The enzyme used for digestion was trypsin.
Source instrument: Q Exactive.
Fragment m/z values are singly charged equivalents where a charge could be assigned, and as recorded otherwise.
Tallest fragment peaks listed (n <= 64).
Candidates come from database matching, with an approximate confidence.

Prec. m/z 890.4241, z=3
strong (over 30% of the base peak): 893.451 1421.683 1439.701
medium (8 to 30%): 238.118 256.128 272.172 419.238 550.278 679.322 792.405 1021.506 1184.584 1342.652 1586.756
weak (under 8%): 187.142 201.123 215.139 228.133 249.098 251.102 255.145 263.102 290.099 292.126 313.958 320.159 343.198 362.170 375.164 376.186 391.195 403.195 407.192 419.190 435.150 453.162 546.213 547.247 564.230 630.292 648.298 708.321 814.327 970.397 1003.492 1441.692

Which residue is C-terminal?
Arginine (R)

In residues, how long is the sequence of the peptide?
A total of 23 residues.

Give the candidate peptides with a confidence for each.
GVYSSDVFDIFPGTYQTLEMFPR (0.99)

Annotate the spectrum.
[(187.142, "int(TL-CO)"), (215.139, "int(TL)"), (238.118, "int(PGT-H2O)"), (251.102, "int(YS)"), (255.145, "y2-NH3"), (256.128, "int(PGT)"), (263.102, "int(FD)"), (272.172, "y2"), (290.099, "int(SSD)"), (292.126, "int(YQ)"), (320.159, "b3"), (343.198, "int(QTL)"), (362.170, "int(DVF)"), (376.186, "int(FDI)"), (403.195, "int(FPGT)"), (407.192, "b4"), (419.190, "int(PGTY)"), (419.238, "y3"), (453.162, "int(YSSD)"), (547.247, "int(PGTYQ)"), (550.278, "y4"), (648.298, "int(PGTYQT)"), (679.322, "y5"), (708.321, "b7"), (792.405, "y6"), (893.451, "y7"), (970.397, "b9"), (1003.492, "y8-H2O"), (1021.506, "y8"), (1184.584, "y9"), (1342.652, "y11"), (1421.683, "y12-H2O"), (1439.701, "y12"), (1586.756, "y13")]

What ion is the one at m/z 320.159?
That peak, m/z 320.159, is b3: the first 3 residues (GVY), charge 1+.

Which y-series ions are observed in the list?
y2, y3, y4, y5, y6, y7, y8, y9, y11, y12 and y13.

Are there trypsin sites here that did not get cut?
None.